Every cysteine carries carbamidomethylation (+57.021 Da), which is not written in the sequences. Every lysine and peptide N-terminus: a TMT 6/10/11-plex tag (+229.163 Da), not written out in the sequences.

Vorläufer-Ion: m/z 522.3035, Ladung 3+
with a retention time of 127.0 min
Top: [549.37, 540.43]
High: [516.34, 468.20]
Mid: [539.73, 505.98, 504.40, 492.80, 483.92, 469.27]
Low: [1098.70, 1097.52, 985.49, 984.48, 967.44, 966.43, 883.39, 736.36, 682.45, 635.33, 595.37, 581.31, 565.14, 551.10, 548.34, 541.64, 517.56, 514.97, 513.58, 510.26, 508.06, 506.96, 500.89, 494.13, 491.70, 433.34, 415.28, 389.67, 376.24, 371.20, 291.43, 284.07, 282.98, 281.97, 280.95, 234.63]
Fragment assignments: 468.20 is y4, 234.63 is y4 2+, 581.31 is y5 +L, 682.45 is y6 +T, 415.28 is y7 2+ +F, 736.36 is b4, 883.39 is b5 +F, 984.48 is b6 +T, 492.80 is b6 2+, 1097.52 is b7 +L, 549.37 is b7 2+, 433.34 is b5-H2O 2+, 966.43 is b6-H2O, 483.92 is b6-H2O 2+, 540.43 is b7-H2O 2+, 516.34 is parent-H2O 3+, 469.27 is y4 13C, 967.44 is b6-H2O 13C, 985.49 is b6 13C, 1098.70 is b7 13C
First choice: YEITFTLPPVR [0.99]
Backbone bonds with an ion: 4 of 10
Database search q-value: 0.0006
Observed mass: 1563.889 Da
Residues the ladder does not order: Y1-T4, P8-R11

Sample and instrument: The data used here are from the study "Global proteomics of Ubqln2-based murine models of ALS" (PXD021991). Organisms in this study: Homo sapiens and Mus musculus. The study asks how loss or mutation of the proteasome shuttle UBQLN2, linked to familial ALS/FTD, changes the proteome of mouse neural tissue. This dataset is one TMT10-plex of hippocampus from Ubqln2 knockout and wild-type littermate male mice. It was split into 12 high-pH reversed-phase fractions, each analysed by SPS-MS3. Conditions of this sample: material: hippocampus; tmt channels: Ubqln2 knockout and wild type littermates mixed; method: TMT10-plex SPS-MS3, Orbitrap Fusion; fraction: 1. Protease: trypsin. Acquired with CID fragmentation. Fragment tolerance: 0.5 m/z.